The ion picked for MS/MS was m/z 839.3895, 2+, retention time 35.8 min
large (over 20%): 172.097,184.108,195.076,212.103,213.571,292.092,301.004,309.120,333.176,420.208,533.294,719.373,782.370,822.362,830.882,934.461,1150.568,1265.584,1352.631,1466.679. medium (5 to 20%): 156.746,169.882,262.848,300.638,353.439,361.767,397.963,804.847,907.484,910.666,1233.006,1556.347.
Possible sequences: no confident match

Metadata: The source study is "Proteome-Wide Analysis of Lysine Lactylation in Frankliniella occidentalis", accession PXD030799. Organism(s): Frankliniella sp. BIOUG14947-G11. The sample: material: whole insect; extract: anti-lactyllysine immunoaffinity enrichment. Enzymatic digestion was performed using trypsin. The fragmentation method was HCD, and the measurements were made on Q Exactive HF.